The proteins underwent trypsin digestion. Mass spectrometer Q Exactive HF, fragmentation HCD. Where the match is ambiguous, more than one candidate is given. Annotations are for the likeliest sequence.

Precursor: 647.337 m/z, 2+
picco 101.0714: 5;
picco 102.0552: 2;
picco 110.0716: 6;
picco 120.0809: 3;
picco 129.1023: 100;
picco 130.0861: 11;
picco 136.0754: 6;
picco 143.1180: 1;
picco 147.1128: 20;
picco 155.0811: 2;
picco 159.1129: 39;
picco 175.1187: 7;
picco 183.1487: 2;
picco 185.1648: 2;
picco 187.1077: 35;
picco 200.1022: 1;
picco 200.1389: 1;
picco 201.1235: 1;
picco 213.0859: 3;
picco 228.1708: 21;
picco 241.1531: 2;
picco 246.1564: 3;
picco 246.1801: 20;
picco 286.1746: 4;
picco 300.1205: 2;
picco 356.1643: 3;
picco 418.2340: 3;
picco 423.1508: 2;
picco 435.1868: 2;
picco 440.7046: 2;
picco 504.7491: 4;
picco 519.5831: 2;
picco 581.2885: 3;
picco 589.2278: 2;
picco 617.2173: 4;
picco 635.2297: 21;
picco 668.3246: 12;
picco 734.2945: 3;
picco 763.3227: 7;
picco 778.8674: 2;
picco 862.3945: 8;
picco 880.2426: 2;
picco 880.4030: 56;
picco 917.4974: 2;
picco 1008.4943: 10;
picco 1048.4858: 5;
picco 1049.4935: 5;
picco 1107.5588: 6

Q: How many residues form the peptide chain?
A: The peptide is 12 residues long.

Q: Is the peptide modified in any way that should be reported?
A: Yes, specifically deamidation on N6.

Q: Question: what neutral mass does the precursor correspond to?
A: 1292.659 Da. Working: subtract the proton mass 1.00728 from the m/z, then multiply by 2.

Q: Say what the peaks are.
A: 147.1128 y1+ +K | 246.1801 y2+ +V | 418.2340 y4+ +GD | 581.2885 y5+ +Y | 668.3246 y6+ +S | 880.4030 y8+ +PN[Deamidated] | 440.7046 y8++ | 1008.4943 y9+ +K | 504.7491 y9++ | 1107.5588 y10+ +V | 187.1077 b2+ +SV | 286.1746 b3+ +V | 1048.4858 b10+ | 129.1023 y1-H2O+ | 130.0861 y1-NH3+ | 228.1708 y2-H2O+ | 862.3945 y8-H2O+ | 159.1129 a2+ | 213.0859 PN[Deamidated] internal | 423.1508 N[Deamidated]SYG internal | 435.1868 YGDV internal | 635.2297 PN[Deamidated]SYGD internal | 136.0754 immonium Y | 1049.4935 b10+ M+1

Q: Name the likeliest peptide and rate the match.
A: SVVKPN[Deamidated]SYGDVK (98%)

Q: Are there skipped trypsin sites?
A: Zero.

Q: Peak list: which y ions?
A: y1, y2, y4, y5, y6, y8, y9 and y10.

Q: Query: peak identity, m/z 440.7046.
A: m/z 440.7046 represents y8++, namely the last 8 residues (PNSYGDVK), charge 2+.

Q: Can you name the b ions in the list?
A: b2, b3 and b10.